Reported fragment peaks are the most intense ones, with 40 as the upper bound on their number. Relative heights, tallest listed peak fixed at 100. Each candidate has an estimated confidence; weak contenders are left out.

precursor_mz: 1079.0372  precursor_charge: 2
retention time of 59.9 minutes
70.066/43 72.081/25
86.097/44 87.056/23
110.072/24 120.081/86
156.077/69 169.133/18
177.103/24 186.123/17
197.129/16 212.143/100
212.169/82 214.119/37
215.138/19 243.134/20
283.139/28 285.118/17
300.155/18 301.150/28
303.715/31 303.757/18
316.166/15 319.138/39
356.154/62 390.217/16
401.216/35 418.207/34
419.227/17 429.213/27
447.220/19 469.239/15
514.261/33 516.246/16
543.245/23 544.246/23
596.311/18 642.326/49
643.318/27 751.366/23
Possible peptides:
- ELGFNVSNVPVYSPNAIAEH | fairly confident, 90%
Elemental formula: C97H145N25O31
Calculated mass: 2156.0538 Da
Error: +2.8 ppm
Cleavages seen: 8 of 19
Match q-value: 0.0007
Protein's organism: Fructobacillus tropaeoli
Observed mass: 2156.060 Da
Specificity: one end was not made by the enzyme
Explained peaks:
immonium P	70.066
immonium V	72.081
immonium L/I	86.097
immonium N	87.056
immonium H	110.072
immonium F	120.081
y1	156.077
internal VP-28	169.133
internal NV-28	186.123
internal VP	197.129
internal NV	214.119
a2	215.138
b2	243.134
internal PNA	283.139
y2	285.118
b3	300.155
internal NVS	301.150
internal GFN	319.138
y3	356.154
internal GFNV	418.207
a4	419.227
b4-18	429.213
b4	447.220
y4	469.239
b5-17	544.246
b6-18	642.326
b6-17	643.318
y7	751.366

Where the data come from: The sample is from Fructobacillus tropaeoli. Conditions of this sample: strain: CRL 2034; material: cell-free extract; medium: MRSf; time: 24 h growth; extract: size-exclusion chromatography selenium peak fraction, trypsin digest. Proteolysis: trypsin. Instrument used: Q Exactive HF. Fragmentation used: HCD.